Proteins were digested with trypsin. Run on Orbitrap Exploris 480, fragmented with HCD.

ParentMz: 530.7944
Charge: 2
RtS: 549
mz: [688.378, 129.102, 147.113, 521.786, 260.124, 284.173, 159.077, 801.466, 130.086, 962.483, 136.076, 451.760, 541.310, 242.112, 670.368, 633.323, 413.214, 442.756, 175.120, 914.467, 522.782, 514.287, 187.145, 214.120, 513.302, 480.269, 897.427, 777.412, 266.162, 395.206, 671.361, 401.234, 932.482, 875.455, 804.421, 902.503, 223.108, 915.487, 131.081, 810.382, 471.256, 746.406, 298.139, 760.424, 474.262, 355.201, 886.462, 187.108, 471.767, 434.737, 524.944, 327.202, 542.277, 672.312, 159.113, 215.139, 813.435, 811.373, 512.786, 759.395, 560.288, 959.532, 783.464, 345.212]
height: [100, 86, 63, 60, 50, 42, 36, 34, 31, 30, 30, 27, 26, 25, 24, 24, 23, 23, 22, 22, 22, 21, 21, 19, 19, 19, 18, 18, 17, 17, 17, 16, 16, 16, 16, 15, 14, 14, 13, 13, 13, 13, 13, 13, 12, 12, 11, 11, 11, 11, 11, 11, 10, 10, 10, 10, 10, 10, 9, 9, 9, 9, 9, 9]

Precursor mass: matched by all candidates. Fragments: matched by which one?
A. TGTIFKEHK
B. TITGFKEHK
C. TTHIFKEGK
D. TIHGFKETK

Selected: A, TGTIFKEHK. Counting the matched b and y ions gives 15 for A, 10 for B, 4 for C and 7 for D.

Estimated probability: 99%
Assignments: 147.113 = y1, 284.173 = y2, 413.214 = y3, 541.310 = y4, 688.378 = y5, 801.466 = y6, 401.234 = y6(2+), 902.503 = y7, 451.760 = y7(2+), 959.532 = y8, 480.269 = y8(2+), 159.077 = b2, 260.124 = b3, 777.412 = b7, 914.467 = b8, 129.102 = y1-H2O, 130.086 = y1-NH3, 266.162 = y2-H2O, 395.206 = y3-H2O, 670.368 = y5-H2O, 442.756 = y7-H2O(2+), 242.112 = b3-H2O, 355.201 = b4-H2O, 131.081 = a2, 521.786 = precursor-H2O(2+), 187.145 = int. TI-CO, 215.139 = int. TI